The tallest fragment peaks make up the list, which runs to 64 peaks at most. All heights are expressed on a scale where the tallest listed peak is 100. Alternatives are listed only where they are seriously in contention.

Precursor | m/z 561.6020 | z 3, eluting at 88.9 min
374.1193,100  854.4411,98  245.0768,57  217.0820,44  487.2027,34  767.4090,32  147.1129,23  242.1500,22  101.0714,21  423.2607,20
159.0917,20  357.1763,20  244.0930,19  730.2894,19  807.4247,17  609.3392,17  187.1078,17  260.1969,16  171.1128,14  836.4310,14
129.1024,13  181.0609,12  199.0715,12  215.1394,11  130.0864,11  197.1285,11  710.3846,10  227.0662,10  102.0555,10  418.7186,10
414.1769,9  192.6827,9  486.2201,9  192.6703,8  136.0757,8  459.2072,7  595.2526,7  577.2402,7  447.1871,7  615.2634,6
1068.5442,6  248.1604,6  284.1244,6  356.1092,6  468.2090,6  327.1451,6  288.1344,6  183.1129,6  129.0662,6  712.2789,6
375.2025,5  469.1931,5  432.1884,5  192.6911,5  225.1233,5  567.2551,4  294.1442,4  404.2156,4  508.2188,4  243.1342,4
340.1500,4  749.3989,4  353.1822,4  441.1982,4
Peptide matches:
* DEEIQDVSGTWYLK (confidence 99%)
Mods: none
Formula: C75H111N17O27
Precursor error: +0.4 ppm
Measured neutral mass: 1681.784 Da
Order taken from the database: D1-E2
Interpreted peaks: 374.1193: b3, 854.4411: y7, 245.0768: b2, 217.0820: a2, 487.2027: b4, 767.4090: y6, 147.1129: y1, 242.1500: internal IQ, 101.0714: imm Q, 423.2607: y3, 159.0917: imm W, 357.1763: internal IQD, 244.0930: internal QD, 730.2894: b6, 609.3392: y4, 187.1078: internal VS, 260.1969: y2, 836.4310: y7-H2O, 129.1024: y1-H2O, 215.1394: internal EI-CO, 130.0864: y1-NH3, 710.3846: y5, 227.0662: b2-H2O, 102.0555: imm E, 418.7186: y7-H2O 2+, 486.2201: internal EIQD, 136.0757: imm Y, 459.2072: a4, 615.2634: b5, 1068.5442: y9, 356.1092: b3-H2O, 288.1344: internal TW, 712.2789: b6-H2O, 375.2025: y6-H2O 2+, 469.1931: b4-H2O, 432.1884: internal SGTW, 225.1233: internal EI-H2O, 508.2188: internal GTWY, 243.1342: internal EI, 749.3989: y6-H2O

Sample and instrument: The biological source of the sample is Homo sapiens. The sample: material: saliva; clinical group: healthy; fraction: 6. The method of fragmentation was HCD.